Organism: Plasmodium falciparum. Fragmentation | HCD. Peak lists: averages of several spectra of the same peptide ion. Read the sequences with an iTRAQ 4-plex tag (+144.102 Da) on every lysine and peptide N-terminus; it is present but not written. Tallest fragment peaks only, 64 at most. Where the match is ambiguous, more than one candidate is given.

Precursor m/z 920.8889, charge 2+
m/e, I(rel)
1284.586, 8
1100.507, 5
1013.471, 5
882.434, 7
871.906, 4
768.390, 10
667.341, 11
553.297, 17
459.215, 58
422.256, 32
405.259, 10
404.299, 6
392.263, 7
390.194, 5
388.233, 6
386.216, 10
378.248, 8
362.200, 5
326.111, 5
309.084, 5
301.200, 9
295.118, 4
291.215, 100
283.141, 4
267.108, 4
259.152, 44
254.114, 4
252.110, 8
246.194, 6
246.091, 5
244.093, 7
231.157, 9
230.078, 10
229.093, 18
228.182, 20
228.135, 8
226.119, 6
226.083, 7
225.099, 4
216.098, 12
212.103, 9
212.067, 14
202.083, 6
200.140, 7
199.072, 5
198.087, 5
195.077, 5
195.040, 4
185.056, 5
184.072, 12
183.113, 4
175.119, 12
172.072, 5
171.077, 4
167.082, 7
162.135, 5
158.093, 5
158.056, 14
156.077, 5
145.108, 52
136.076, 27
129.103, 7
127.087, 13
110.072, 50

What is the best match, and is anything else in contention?
NMS[Phospho]PSSMNTNMMK
Estimated probability: 99%
Alternatives: none found

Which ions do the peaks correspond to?
291.215 y1 | 422.256 y2 | 553.297 y3 | 667.341 y4 | 768.390 y5 | 882.434 y6 | 1013.471 y7 | 1100.507 y8 | 1284.586 y10 | 259.152 b1 | 390.194 b2 | 459.215 b3-H3PO4 | 231.157 a1 | 362.200 a2 | 871.906 prec-H3PO4++ | 198.087 internal NT-H2O | 216.098 internal NT | 246.091 internal MN | 145.108 tag ion

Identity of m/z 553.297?
Identity of m/z 553.297: y3 - the last 3 residues (MMK), charge 1+.

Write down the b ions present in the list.
b1 and b2.

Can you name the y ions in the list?
y1, y2, y3, y4, y5, y6, y7, y8 and y10.